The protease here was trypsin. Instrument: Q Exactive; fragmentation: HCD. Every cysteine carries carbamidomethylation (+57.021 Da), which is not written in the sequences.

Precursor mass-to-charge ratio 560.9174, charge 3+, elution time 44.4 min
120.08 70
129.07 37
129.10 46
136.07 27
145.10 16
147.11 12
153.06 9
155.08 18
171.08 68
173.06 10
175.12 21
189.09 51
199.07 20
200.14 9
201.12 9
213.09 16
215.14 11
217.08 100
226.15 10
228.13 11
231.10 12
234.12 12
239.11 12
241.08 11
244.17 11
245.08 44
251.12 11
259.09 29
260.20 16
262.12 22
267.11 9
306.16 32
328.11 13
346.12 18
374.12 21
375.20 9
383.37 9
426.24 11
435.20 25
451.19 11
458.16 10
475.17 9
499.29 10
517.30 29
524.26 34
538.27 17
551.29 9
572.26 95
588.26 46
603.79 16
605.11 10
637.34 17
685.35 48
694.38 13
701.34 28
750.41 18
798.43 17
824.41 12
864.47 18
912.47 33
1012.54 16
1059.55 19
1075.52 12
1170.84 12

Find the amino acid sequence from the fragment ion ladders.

The uncharged mass of the precursor at m/z 560.9174 (3+) is 1679.730 Da.

In the y series, reading runs from the C-terminus and begins at water plus a proton (19.018):
y1 175.12: +156.10 = R
y2 306.16: +131.04 = M
y3 435.20: +129.04 = E
y4 572.26: +137.06 = H
y5 685.35: +113.09 = L/I
y6 798.43: +113.08 = L/I
y7 912.47: +114.04 = N
y8 1059.55: +147.08 = F
Step from the last y ion to MH+: 621.19 = a stretch that the mass alone does not identify

b series, read from the N-terminus, starting from a proton (1.007):
b2 217.08: +216.07 = maybe D + T, or E + S; order not shown
b3 346.12: +129.04 = E
b4 475.17: +129.05 = E

Across the two ladders, b 475.17 to the complement of y 1059.55: 147.02 = M(+15.99)

Together the steps give [216.07 Da]EEM(ox)FNLLHEMR, with each open stretch written as its mass. I and L are not distinguished.

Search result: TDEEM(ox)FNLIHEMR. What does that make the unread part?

TD weighs 216.075, for the gap of 216.07.
Whole peptide: calculated 1679.728 Da, measured 1679.730.

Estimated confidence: confident, 99%
Fragment ions: {"y1": 175.12, "y2": 306.16, "y3": 435.20, "y4": 572.26, "y5": 685.35, "y6": 798.43, "y7": 912.47, "y8": 1059.55, "y9(2+)": 603.79, "b2": 217.08, "b3": 346.12, "b4": 475.17, "b2-18": 199.07, "b3-18": 328.11, "a2": 189.09, "internal NL-28": 200.14, "internal NL": 228.13, "internal EE-28": 231.10, "internal FN-28": 234.12, "internal HE-28": 239.11, "internal EE-18": 241.08, "internal DE": 245.08, "internal EE": 259.09, "internal FN": 262.12, "internal HE": 267.11, "internal DEE": 374.12, "internal FNL": 375.20, "imm(F)": 120.08}